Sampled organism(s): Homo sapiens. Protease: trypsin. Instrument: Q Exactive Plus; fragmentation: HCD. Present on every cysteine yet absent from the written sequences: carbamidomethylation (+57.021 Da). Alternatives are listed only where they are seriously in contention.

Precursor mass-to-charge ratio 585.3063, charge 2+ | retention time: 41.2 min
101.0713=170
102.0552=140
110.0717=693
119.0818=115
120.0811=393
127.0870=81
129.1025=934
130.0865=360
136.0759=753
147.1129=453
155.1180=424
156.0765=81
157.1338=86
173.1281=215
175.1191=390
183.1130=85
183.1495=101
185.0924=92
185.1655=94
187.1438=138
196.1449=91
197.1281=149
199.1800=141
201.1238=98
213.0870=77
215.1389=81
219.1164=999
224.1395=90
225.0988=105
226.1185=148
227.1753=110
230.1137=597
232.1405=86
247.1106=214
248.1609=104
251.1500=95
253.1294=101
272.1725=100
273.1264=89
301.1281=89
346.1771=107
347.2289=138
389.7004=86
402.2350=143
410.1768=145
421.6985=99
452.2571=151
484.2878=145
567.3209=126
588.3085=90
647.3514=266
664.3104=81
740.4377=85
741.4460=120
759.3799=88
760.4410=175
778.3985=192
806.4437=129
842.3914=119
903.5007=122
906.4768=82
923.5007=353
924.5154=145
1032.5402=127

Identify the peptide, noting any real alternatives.
M(+15.99)VYIYHSLK, very strong

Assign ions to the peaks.
110.0717 [imm H]; 129.1025 [y1-H2O+]; 130.0865 [y1-NH3+]; 136.0759 [imm Y]; 147.1129 [y1+]; 183.1130 [b2-CH4SO+]; 219.1164 [a2+]; 247.1106 [b2+]; 346.1771 [b3-CH4SO+]; 347.2289 [y3+]; 410.1768 [b3+]; 484.2878 [y4+]; 647.3514 [y5+]; 759.3799 [b6-CH4SO+]; 760.4410 [y6+]; 906.4768 [y7-NH3+]; 923.5007 [y7+]

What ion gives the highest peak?
The peak at m/z 219.1164 belongs to a2+, i.e. the first 2 residues (MV), charge 1+, minus CO.

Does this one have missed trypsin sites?
No missed sites.